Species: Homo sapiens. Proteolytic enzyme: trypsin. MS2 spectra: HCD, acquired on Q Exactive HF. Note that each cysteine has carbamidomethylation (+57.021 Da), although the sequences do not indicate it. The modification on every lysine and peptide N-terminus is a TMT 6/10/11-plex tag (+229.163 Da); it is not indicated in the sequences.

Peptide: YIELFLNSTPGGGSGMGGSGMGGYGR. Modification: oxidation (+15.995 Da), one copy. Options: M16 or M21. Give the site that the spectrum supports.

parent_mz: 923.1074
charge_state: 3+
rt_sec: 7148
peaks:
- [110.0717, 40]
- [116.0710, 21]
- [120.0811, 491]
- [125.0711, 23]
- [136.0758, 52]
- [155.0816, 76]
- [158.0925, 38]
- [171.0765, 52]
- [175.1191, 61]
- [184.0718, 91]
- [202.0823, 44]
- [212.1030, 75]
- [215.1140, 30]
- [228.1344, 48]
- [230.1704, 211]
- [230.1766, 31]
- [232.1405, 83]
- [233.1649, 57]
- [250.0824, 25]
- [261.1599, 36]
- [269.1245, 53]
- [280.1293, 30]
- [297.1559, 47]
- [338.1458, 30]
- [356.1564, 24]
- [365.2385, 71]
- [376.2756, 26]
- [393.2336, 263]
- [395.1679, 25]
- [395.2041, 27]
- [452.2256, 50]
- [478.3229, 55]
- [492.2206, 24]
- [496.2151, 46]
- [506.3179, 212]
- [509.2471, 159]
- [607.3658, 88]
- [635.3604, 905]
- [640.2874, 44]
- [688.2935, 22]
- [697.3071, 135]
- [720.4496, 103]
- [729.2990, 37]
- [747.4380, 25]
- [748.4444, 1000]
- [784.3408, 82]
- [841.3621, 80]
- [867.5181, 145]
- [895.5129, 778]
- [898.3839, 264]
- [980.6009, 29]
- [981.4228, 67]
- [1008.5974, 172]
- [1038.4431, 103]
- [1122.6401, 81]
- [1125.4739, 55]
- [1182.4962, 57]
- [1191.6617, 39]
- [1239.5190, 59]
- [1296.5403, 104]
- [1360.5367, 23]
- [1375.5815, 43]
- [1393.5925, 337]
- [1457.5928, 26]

Supporting ion data: y7 at 697.3071, y8 at 784.3408 and y10 at 898.3839. Fit: M16, not M21. The position is M16, as in YIELFLNSTPGGGSGM[+15.9949]GGSGMGGYGR.

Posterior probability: 0.99
Assignments:
748.44: b4
635.36: b3
895.51: b5
120.08: imm(F)
1393.59: y17-CH4SO
898.38: y10
393.23: b1
506.32: b2
230.17: intact tag
1008.60: b6
509.25: y5
867.52: a5
697.31: y7
1296.54: y16-CH4SO
1038.44: y12-CH4SO
720.45: a4
184.07: internal NS-H2O
607.37: a3
232.14: y2
784.34: y8
1122.64: b7
841.36: y9
155.08: internal PG
212.10: internal PGG
365.24: a1
981.42: y11-CH4SO
175.12: y1
1239.52: y15-CH4SO
233.16: internal LF-CO
1182.50: y14-CH4SO
1125.47: y13-CH4SO
478.32: a2
269.12: internal PGGG
136.08: imm(Y)
452.23: y4
228.13: internal LN
640.29: y6
202.08: internal NS
1191.66: b8-H2O
158.09: y1-NH3
729.30: y17++
261.16: internal LF
215.11: y2-NH3
980.60: a6
395.20: y3
1457.59: y17
356.16: internal PGGGS
492.22: y5-NH3
1360.54: y16